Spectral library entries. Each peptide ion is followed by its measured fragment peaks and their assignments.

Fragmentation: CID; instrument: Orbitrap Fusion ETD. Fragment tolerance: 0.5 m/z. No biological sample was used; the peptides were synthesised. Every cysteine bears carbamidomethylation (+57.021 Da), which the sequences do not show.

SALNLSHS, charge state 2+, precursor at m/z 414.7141
131.0	16	a2
159.0	30	b2
227.1	18	?
243.1	11	y2
272.1	21	b3
301.1	11	?
314.4	21	?
330.1	46	y3
335.7	59	y6^2
362.3	15	b7^2 or y7-18^2
371.3	13	y7^2
386.3	36	b4
395.4	43	?
396.3	36	?
397.3	21	?
399.2	57	?
400.3	22	?
402.5	24	?
403.6	12	?
405.5	98	p-18^2
406.3	45	?
407.8	42	?
408.7	22	?
443.2	29	y4
455.4	13	?
477.1	20	?
478.7	14	?
479.8	25	?
482.2	15	b5-17
498.3	15	?
499.2	35	b5
503.3	11	?
507.8	10	?
512.4	15	?
516.5	16	?
557.2	75	y5
558.2	12	y5 isotope
572.7	11	?
670.3	100	y6
671.3	19	y6 isotope
Match confidence: very strong

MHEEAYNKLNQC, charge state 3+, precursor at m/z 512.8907
191.0	11	?
219.1	9	?
367.2	8	?
381.1	8	?
400.2	11	?
453.7	13	b11^3
459.4	9	?
490.6	9	?
491.8	9	?
493.2	12	b8-18^2
494.3	14	?
495.2	17	?
498.7	6	?
500.8	18	?
501.5	25	?
502.3	17	b8^2
503.5	37	?
504.3	22	?
506.3	8	?
507.0	14	p-18^3
543.5	11	?
558.9	13	b9^2
572.5	22	?
598.4	11	b5
604.5	35	?
605.4	10	?
610.3	100	?
611.0	29	?
615.8	12	b10^2
616.4	7	?
626.3	9	?
628.2	6	?
641.5	6	?
659.5	7	?
662.4	6	y5
668.5	9	?
671.2	6	?
675.2	6	?
679.9	40	b11^2
813.4	6	?
Match confidence: very strong

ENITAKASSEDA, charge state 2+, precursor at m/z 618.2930
205.1	12	y2
244.1	10	b2
421.1	15	y4
440.2	20	b4-18
493.2	24	?
494.4	13	?
508.2	11	y5
508.9	14	?
511.2	17	b5-18
529.2	18	b5
554.1	12	?
556.0	14	?
560.4	24	?
565.0	18	?
573.6	30	?
574.3	15	?
579.2	12	y6
585.6	11	?
586.4	12	?
589.5	16	?
590.3	19	?
591.4	15	?
600.3	69	?
605.9	12	?
606.7	12	?
609.1	100	p-18^2
609.9	39	?
653.4	11	?
662.5	15	?
689.3	11	y7-18
707.3	30	y7
710.3	14	b7-18
778.4	25	y8
797.4	18	b8-18
815.4	16	b8
879.4	50	y9
880.3	12	y9 isotope
992.4	11	y10
1013.4	17	b10-18
1031.4	12	b10
Match confidence: very strong

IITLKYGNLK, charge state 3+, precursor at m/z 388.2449
129.0	1	?
147.1	2	?
157.1	1	?
175.0	2	?
185.1	3	?
199.1	15	a2
200.2	1	?
203.0	3	?
227.1	9	b2
260.1	2	?
278.3	1	?
287.1	3	?
297.8	2	?
344.7	1	?
360.3	3	?
361.4	2	?
367.1	1	?
369.2	2	?
370.3	18	?
373.3	2	?
374.2	6	y3
376.3	2	?
379.2	17	?
382.3	14	p-18^3
418.2	2	?
469.0	100	y8^2
477.2	1	?
486.4	2	?
498.7	2	?
516.4	5	y9-18^2
525.4	17	y9^2
555.3	1	?
556.2	1	?
573.4	9	?
574.4	2	?
590.3	4	?
591.3	2	?
594.3	1	?
611.3	1	?
629.3	1	?
Match confidence: very strong